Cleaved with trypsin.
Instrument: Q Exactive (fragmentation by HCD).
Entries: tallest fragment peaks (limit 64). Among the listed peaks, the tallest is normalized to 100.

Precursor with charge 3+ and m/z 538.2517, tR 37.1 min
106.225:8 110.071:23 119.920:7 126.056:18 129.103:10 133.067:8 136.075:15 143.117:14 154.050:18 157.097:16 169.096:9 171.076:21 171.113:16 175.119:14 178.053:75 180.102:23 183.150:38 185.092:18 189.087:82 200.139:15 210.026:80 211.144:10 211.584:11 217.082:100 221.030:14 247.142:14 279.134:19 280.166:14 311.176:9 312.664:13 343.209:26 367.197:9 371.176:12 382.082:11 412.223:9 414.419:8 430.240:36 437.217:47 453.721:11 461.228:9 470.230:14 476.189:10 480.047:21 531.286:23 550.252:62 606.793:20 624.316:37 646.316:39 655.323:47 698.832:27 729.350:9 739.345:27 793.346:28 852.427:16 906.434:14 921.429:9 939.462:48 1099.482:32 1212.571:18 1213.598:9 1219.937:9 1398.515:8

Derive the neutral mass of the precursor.
Applying (m/z − 1.00728) × 3 yields 1611.733 Da.

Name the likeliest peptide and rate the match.
SESPLC[Carbamidomethyl]SLDGHSPAR
Conf.: confident, 99%

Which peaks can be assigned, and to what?
y1 = 175.119 | y3 = 343.209 | y4 = 430.240 | y6 = 624.316 | y6 2+ = 312.664 | y7 = 739.345 | y8 = 852.427 | y9 = 939.462 | y9 2+ = 470.230 | y10 = 1099.482 | y10 2+ = 550.252 | y11 = 1212.571 | y11 2+ = 606.793 | y12 2+ = 655.323 | y12 3+ = 437.217 | y13 2+ = 698.832 | b2 = 217.082 | y4-H2O = 412.223 | y9-H2O 2+ = 461.228 | y12-H2O 2+ = 646.316 | a2 = 189.087 | internal SP-CO = 157.097 | internal PA = 169.096 | internal PL-CO = 183.150 | internal SP = 185.092 | internal PL = 211.144 | internal PLC[Carbamidomethyl] = 371.176 | imm(H) = 110.071